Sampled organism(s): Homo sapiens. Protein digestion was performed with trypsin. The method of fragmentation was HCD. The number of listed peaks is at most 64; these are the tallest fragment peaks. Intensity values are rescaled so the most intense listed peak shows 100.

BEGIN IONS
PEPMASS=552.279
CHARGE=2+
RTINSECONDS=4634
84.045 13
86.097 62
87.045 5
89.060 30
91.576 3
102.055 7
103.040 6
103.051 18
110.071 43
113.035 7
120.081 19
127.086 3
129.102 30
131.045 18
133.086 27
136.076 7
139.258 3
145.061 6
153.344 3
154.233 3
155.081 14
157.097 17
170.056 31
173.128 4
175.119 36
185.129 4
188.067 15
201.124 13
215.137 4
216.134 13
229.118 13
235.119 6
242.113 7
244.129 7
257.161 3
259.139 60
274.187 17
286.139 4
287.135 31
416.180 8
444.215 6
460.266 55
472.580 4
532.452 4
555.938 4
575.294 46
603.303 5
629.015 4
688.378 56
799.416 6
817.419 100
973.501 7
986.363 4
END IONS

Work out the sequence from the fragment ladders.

At charge 2+, a precursor m/z of 552.279 gives a neutral mass of 1102.543 Da.

Here is the y series, read from the C-terminus and starting from water plus a proton (19.018):
y1 175.119: +156.101 = R
y2 274.187: +99.068 = V
y3 460.266: +186.079 = W
y4 575.294: +115.028 = D
y5 688.378: +113.084 = L/I
y6 817.419: +129.041 = E
y(n) 973.501: +156.082 = tentatively R, or G + V, order unknown
From the final y ion to the whole peptide (MH+): 130.05 = S with the terminal +43.01

Reading from the N-terminal end, the b series starts at a proton (1.007):
b1 131.045: +130.038 = S with the terminal +43.01
b2 188.067: +57.022 = G
b3 287.135: +99.068 = V
b4 416.180: +129.045 = E

The spectrum matches (+43.01)-SGVELDWVR, whose calculated mass is 1102.541 Da. Telling L from I takes more than these masses.

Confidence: firm
Labelled peaks:
| m/z | ion |
|---|---|
| 175.12 | y1 |
| 274.19 | y2 |
| 460.27 | y3 |
| 575.29 | y4 |
| 688.38 | y5 |
| 817.42 | y6 |
| 973.50 | y8 |
| 131.05 | b1 |
| 188.07 | b2 |
| 287.14 | b3 |
| 416.18 | b4 |
| 257.16 | y2-NH3 |
| 799.42 | y6-H2O |
| 170.06 | b2-H2O |
| 103.05 | a1 |
| 259.14 | a3 |
| 129.10 | GV-CO internal |
| 157.10 | GV internal |
| 201.12 | VE-CO internal |
| 229.12 | VE internal |
| 286.14 | GVE internal |
| 84.05 | E-H2O immonium |
| 86.10 | L/I immonium |
| 102.06 | E immonium |